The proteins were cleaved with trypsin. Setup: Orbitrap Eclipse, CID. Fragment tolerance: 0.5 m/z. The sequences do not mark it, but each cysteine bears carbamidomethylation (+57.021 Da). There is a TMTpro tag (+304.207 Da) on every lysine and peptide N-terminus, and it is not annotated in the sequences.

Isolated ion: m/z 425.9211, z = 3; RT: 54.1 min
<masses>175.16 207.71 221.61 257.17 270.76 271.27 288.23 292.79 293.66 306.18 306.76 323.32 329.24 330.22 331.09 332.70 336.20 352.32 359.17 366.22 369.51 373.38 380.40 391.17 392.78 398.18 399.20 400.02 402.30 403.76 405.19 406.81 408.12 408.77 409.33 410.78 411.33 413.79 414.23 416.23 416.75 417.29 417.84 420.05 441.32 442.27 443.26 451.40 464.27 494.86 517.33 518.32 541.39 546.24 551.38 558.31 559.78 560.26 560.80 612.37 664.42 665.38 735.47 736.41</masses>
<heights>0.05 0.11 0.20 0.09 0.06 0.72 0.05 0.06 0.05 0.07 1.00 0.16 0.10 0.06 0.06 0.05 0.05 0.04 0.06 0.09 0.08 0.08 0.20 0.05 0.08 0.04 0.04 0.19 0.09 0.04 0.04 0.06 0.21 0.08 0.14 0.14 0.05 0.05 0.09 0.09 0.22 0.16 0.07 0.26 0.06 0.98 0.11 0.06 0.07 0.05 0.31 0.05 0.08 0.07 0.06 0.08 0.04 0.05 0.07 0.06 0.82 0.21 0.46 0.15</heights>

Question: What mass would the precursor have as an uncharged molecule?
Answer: 1274.741 Da, obtained as 3 × (m/z − 1.00728).

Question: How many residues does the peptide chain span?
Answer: It contains 8 residues.

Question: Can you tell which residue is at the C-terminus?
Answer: R (arginine).

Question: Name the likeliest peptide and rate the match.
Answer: HVAFTQIR, probability 99%

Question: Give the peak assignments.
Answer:
175.16 → y1+
288.23 → y2+
416.23 → y3+
517.33 → y4+
664.42 → y5+
332.70 → y5++
735.47 → y6+
442.27 → b1+
221.61 → b1++
541.39 → b2+
271.27 → b2++
612.37 → b3+
306.76 → b3++
380.40 → b4++
494.86 → b6++
551.38 → b7++
414.23 → a1+
420.05 → parent-H2O+++
443.26 → b1+ 13C
518.32 → y4+ 13C
665.38 → y5+ 13C
736.41 → y6+ 13C